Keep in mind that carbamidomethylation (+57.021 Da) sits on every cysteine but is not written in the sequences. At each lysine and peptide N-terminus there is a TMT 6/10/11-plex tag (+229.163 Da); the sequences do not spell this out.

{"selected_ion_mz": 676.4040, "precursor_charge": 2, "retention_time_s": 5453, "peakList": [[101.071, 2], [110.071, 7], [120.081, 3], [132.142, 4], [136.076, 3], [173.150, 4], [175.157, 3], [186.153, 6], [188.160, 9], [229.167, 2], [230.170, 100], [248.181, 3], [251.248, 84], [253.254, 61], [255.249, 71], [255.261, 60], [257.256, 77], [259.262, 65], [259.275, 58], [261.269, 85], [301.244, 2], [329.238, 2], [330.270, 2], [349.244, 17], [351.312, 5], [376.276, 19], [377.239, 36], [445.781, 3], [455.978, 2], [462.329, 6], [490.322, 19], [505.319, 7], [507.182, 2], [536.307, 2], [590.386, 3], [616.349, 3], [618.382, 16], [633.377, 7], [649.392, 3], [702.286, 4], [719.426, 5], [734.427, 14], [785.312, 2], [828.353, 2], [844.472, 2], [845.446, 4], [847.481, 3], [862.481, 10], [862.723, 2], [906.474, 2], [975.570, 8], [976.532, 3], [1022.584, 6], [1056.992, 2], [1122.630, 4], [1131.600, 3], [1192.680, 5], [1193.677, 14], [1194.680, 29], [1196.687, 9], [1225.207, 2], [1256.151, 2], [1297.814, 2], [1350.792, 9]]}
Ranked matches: {"FIQTQEK": "99%"}
PTMs: only the fixed ones
Calculated mass: 1350.7913 Da
Precursor error: +1.6 ppm
Explained intensity: 28%
Bonds covered: 6 of 6
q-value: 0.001
From protein: Phosphatidylinositol transfer protein N-terminal domain-containing protein (MGAL_10B017931, A0A8B6HP84)
Taxon: Mytilus galloprovincialis
Residues whose order the peaks leave open: none
Interpreted peaks: 376.276 = y1; 505.319 = y2; 633.377 = y3; 734.427 = y4; 862.481 = y5; 975.570 = y6; 377.239 = b1; 490.322 = b2; 618.382 = b3; 719.426 = b4; 847.481 = b5; 976.532 = b6; 616.349 = y3-NH3; 844.472 = y5-H2O; 349.244 = a1; 462.329 = a2; 590.386 = a3; 101.071 = immonium Q; 120.081 = immonium F; 230.170 = cleaved tag

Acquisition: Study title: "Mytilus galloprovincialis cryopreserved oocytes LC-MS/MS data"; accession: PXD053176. Organism(s): Mytilus galloprovincialis. Experimental condition: material: oocytes; multiplexed conditions: seawater control, DMSO 1.5 M, ethylene glycol 1.5 M, each cryoprotectant with flash freezing or monitored slow freezing; fraction: 6. The proteins were cleaved with trypsin. The data come from LTQ Orbitrap Elite.